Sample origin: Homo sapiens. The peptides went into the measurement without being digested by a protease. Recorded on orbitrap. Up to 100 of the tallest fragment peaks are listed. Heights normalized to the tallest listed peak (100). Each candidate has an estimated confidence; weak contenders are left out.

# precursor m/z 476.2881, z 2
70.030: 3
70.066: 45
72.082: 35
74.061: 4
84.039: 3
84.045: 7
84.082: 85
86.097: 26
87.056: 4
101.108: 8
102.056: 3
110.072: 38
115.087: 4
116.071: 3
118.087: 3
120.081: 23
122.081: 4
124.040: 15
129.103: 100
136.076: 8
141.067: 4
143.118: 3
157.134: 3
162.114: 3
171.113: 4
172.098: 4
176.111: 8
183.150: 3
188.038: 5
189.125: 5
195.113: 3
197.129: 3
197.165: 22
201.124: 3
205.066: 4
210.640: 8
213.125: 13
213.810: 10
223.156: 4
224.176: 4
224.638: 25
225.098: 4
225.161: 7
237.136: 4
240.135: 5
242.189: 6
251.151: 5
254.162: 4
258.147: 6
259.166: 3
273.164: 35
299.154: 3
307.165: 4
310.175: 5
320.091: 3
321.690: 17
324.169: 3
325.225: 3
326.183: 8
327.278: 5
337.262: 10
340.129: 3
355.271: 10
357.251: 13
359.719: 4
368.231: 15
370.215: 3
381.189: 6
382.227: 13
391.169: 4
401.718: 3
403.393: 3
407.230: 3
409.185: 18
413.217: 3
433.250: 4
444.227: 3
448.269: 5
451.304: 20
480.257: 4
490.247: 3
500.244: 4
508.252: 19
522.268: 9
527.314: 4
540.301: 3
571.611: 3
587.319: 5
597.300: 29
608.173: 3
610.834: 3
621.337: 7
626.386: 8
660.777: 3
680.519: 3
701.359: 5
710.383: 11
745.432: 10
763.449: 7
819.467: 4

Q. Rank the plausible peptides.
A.
* KLLPSSHVA (prob. 99%)

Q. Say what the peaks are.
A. imm(P) at 70.066; imm(V) at 72.082; imm(K-NH3) at 84.082; imm(L/I) at 86.097; a1 at 101.108; imm(H) at 110.072; y2-H2O at 171.113; y2 at 189.125; b2-H2O at 224.176; b2-NH3 at 225.161; b2 at 242.189; y6^2 at 299.154; internal SHV at 324.169; y3 at 326.183; a3 at 327.278; b3-H2O at 337.262; b3 at 355.271; b7^2 at 382.227; internal PSSH at 409.185; y4 at 413.217; y5 at 500.244; internal PSSHV at 508.252; y6 at 597.300; b6 at 626.386; y7 at 710.383; b7-H2O at 745.432; b7 at 763.449

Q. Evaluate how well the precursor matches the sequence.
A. With a calculated m/z of 476.2847, the error comes to +7.1 ppm.

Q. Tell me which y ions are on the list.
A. y2, y3, y4, y5, y6 and y7.

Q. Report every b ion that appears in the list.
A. b2, b3, b6 and b7.